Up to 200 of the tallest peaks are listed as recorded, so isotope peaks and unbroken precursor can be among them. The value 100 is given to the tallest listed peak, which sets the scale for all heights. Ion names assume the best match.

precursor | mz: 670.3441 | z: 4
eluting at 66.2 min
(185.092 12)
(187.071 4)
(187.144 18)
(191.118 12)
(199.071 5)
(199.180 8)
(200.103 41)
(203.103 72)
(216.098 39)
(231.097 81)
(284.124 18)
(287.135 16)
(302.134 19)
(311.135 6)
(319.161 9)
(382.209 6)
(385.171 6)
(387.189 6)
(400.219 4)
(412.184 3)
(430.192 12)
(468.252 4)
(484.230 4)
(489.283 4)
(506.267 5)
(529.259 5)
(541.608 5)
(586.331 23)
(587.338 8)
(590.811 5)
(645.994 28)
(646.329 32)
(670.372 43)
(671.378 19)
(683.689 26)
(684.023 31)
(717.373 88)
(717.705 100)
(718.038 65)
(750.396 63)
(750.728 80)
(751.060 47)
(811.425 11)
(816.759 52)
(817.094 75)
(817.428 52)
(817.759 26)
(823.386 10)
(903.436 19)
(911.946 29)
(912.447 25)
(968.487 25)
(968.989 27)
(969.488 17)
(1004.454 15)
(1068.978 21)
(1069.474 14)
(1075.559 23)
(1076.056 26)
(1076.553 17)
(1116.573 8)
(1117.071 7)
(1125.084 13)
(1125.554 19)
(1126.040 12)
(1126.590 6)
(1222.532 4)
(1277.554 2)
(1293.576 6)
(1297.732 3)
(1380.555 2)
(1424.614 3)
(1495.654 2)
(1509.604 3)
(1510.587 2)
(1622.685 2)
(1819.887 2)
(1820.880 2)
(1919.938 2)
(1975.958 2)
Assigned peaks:
y13(3+): 541.608
y15(2+): 911.946
y16(2+): 968.487
y16(3+): 645.994
y17(3+): 683.689
y18(2+): 1075.559
y18(3+): 717.373
y19(2+): 1125.084
y19(3+): 750.396
y21(3+): 816.759
b2: 231.097
b3: 302.134
b4: 430.192
b5: 529.259
y15-NH3(2+): 903.436
y19-NH3(2+): 1116.573
b3-H2O: 284.124
b4-H2O: 412.184
a2: 203.103
internal AQ: 200.103
internal AQVT: 400.219
y16(3+) isotope: 646.329
y17(3+) isotope: 684.023
y18(3+) isotope: 717.705
y18(3+) 2nd isotope: 718.038
y19(3+) isotope: 750.728
y19(3+) 2nd isotope: 751.060
y21(3+) isotope: 817.094
y21(3+) 2nd isotope: 817.428
y21(3+) 3rd isotope: 817.759
y15(2+) isotope: 912.447
y16(2+) isotope: 968.989
y16(2+) 2nd isotope: 969.488
y18(2+) isotope: 1076.056
y18(2+) 2nd isotope: 1076.553
y19-NH3(2+) isotope: 1117.071
Ranked matches:
1. TEAQVTLLAEQGDRLYGLEMERR (90%)
Mods: none
Molecular formula: C113H188N34O39S
Precursor mass error: -0.8 ppm
Cleavages seen: 8 of 22
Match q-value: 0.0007
Neutral mass: 2677.347 Da

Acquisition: The sample was prepared from Mus musculus. The sample: material: nuclear extract; extract: GFP-trap immunoprecipitate. The digestion used trypsin. Fragmentation by HCD; spectra measured on Q Exactive HF-X.